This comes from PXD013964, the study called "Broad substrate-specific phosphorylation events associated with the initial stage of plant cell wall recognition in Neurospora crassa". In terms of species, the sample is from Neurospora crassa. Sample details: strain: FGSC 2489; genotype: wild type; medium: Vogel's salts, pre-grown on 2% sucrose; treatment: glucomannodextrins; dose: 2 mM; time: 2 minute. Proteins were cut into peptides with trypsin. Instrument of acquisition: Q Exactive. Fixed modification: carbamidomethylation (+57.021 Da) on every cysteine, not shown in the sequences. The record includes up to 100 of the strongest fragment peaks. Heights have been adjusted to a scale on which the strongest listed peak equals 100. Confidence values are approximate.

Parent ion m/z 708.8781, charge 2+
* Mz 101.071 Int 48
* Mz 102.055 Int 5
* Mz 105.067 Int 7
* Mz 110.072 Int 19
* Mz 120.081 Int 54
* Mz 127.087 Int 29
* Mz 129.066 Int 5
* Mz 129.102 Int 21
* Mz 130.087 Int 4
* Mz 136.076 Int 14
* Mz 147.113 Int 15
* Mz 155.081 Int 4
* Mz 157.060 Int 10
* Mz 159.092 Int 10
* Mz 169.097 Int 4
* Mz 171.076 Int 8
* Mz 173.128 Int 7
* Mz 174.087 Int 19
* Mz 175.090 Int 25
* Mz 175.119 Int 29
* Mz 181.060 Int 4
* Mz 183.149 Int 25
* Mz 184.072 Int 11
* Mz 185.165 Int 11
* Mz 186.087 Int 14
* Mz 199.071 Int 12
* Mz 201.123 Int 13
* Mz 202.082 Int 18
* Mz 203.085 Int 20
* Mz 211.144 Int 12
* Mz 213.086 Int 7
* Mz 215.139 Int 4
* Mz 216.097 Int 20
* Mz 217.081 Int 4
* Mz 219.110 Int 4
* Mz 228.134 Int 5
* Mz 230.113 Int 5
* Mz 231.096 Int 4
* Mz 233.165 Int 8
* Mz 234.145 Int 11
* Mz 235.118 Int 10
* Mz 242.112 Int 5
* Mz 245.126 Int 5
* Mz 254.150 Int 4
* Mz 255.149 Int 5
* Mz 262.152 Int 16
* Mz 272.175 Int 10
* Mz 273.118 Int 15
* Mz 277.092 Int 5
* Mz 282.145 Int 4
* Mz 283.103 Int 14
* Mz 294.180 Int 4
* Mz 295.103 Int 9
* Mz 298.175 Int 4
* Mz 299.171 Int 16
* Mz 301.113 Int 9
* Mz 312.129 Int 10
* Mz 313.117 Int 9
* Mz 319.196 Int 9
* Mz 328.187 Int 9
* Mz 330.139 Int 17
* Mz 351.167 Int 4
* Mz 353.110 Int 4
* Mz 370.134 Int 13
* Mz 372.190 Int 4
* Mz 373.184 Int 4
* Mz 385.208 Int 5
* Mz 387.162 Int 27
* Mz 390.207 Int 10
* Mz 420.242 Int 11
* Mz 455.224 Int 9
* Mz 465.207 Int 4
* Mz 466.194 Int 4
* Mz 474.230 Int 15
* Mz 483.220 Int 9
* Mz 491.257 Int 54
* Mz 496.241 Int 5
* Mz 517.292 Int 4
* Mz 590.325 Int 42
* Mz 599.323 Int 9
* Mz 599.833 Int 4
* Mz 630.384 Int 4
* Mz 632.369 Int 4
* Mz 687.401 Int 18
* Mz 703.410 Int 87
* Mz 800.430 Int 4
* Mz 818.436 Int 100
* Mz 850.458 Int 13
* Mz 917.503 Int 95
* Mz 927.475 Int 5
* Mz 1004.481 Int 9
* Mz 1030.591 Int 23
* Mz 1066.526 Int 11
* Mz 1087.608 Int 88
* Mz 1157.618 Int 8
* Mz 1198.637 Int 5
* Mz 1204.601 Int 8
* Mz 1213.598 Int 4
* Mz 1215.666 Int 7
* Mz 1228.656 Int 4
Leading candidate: NSQGLVDLVTQSR
Posterior probability: 0.99
Also possible: none in contention
PTMs: none | Precursor mass error: +3.4 ppm | Bonds covered: 11 of 12 | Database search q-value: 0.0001 | Protein: 26S proteasome non-ATPase regulatory subunit 11 (rpn-6, Q1K564) | Residues: 63-75 | Species: Neurospora crassa | Order not shown by the fragments: N1-S2
Annotation: y7 818.436 | y8 917.503 | y10 1087.608 | y6 703.410 | y4 491.257 | imm(Q) 101.071 | y5 590.325 | y1 175.119 | b4 387.162 | y9 1030.591 | internal SQ 216.097 | a2 174.087 | b2 202.082 | b3 330.139 | internal QGL 299.171 | y2 262.152 | internal SQG 273.118 | y4-NH3 474.230 | internal QG 186.087 | b4-NH3 370.134 | internal VT 201.123 | b2-H2O 184.072 | y3 390.207 | b3-H2O 312.129 | b3-NH3 313.117 | internal LVD 328.187 | b5-NH3 483.220 | y11 1215.666 | internal VT-CO 173.128 | y11-NH3 1198.637 | internal TQ 230.113 | internal GLVD 385.208 | y2-NH3 245.126 | y3-NH3 373.184 | y7-H2O 800.430